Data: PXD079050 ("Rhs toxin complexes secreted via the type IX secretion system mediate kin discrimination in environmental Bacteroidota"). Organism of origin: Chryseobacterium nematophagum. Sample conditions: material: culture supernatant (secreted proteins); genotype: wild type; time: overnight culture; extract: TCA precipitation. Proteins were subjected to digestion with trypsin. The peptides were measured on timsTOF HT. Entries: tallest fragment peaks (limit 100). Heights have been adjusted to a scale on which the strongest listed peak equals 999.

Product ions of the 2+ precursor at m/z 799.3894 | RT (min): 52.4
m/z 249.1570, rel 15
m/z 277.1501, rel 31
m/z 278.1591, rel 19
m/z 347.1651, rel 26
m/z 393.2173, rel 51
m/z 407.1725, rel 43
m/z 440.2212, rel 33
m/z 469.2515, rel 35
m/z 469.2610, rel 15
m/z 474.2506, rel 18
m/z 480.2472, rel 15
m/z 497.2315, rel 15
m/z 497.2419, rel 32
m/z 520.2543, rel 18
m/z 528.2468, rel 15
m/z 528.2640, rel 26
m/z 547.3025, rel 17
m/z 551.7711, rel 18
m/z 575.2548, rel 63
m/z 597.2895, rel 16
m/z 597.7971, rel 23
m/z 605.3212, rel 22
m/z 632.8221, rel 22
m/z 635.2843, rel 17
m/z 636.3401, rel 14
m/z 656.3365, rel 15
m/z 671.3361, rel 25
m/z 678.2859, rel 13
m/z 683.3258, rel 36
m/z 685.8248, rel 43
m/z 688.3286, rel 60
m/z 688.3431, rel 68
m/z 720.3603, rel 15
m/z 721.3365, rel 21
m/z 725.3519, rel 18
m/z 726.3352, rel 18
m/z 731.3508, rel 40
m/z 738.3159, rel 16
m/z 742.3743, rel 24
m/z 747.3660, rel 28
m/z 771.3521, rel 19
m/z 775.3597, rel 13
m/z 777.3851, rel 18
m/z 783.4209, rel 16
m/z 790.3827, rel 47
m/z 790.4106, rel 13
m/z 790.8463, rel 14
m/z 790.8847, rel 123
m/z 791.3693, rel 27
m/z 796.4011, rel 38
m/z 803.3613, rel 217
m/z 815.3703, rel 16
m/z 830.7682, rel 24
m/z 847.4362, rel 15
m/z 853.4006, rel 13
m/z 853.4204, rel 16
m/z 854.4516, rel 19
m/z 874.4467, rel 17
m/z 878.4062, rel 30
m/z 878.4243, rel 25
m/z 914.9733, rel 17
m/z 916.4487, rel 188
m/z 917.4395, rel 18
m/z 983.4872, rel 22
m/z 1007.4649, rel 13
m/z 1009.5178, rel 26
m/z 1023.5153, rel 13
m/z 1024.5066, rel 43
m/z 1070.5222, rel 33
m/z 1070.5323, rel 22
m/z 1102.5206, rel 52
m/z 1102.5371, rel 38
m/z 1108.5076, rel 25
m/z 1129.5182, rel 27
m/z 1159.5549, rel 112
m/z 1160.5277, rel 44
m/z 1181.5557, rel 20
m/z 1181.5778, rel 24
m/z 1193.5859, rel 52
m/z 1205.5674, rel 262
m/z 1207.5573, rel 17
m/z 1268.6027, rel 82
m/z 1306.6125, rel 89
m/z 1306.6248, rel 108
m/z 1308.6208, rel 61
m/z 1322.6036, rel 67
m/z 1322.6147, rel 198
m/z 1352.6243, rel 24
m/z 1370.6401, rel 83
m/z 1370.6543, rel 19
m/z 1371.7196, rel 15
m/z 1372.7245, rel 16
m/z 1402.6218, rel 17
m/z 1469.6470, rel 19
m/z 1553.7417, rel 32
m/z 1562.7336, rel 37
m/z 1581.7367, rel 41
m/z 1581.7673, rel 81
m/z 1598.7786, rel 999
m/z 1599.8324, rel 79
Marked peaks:
ion	m/z
b3	393.2173
y3	469.2515
b6	720.3603
y11-18(2+)	726.3352
y5	731.3508
parent-18(2+)	790.3827
parent-17(2+)	790.8847
y6	878.4243
y7	1007.4649
y8	1108.5076
b9	1129.5182
y9	1205.5674
y10	1306.6125
y11	1469.6470
Putative peptide: KYTPTEFFDFFR (prob. 0.99)
Modified residues: none
Calculated monoisotopic mass: 1596.7613 Da
Error: +1.9 ppm
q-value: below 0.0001
Precursor neutral mass: 1596.764 Da
Order taken from the database: F8-D9, F10-R12
Likely co-fragmented peptide: YLYGWIDLNNDGR, charge 2, m/z 799.89; its peaks: y3 347.1651, b3 440.2212, b4 497.2419, y5 575.2548, y6 688.3431, b6 796.4011, y7 803.3613, y8 916.4487, y9 1102.5371, y10 1159.5549, y11 1322.6147